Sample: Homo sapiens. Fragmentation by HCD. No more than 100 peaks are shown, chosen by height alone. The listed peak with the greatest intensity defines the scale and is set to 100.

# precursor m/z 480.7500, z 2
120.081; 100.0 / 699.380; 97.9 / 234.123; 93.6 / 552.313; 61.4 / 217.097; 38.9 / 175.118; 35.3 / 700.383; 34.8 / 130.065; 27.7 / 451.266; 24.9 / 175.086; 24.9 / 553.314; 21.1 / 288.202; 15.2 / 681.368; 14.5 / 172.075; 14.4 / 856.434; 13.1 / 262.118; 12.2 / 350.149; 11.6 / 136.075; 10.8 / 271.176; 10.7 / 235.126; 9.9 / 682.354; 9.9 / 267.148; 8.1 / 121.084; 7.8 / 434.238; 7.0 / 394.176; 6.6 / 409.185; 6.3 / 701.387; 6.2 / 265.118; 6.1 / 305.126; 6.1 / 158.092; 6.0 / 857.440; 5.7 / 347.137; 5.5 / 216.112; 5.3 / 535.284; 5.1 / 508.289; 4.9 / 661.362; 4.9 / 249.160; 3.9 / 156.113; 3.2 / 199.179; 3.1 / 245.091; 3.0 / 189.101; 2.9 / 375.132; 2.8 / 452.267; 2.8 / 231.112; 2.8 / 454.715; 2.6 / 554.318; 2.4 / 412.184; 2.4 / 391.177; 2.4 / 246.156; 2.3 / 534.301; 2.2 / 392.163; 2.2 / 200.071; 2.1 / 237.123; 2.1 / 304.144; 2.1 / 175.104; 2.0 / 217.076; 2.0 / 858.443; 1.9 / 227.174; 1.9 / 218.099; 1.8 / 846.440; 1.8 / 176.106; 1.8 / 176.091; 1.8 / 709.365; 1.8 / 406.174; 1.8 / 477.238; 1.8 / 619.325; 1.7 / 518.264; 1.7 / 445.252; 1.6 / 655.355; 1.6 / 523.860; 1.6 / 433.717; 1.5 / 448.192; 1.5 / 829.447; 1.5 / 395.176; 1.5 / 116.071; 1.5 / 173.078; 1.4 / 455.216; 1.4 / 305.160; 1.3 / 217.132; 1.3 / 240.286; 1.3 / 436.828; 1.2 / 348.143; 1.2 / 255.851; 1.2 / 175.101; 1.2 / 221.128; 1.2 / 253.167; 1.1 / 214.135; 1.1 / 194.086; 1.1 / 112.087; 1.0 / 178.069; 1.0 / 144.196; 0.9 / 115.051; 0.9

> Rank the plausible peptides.
  NFFTYIR	0.99

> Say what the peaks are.
R-NH3 immonium at 112.09, F immonium at 120.08, F immonium M+1 at 121.08, Y immonium at 136.08, y1-NH3 at 158.09, y1 at 175.12, a2 at 234.12, a2 M+1 at 235.13, internal TY-CO at 237.12, b2-NH3 at 245.09, b2 at 262.12, internal TY at 265.12, y2-NH3 at 271.18, y2 at 288.20, b3-H2O at 391.18, b3-NH3 at 392.16, internal FTY-H2O at 394.18, internal FTY-H2O M+1 at 395.18, b3 at 409.19, internal FTY at 412.18, y3-NH3 at 434.24, y3 at 451.27, y3 M+1 at 452.27, y4-H2O at 534.30, y4-NH3 at 535.28, y4 at 552.31, y4 M+1 at 553.31, y4 M+2 at 554.32, y5-H2O at 681.37, y5-NH3 at 682.35, y5 at 699.38, y5 M+1 at 700.38, y5 M+2 at 701.39, y6 at 846.44

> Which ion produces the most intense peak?
That's F immonium at m/z 120.081, in other words the immonium ion of phenylalanine.

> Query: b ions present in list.
b2 and b3.

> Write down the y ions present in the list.
y1, y2, y3, y4, y5 and y6.

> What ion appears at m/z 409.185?
The ion at m/z 409.185 is b3, corresponding to the first 3 residues (NFF), charge 1+.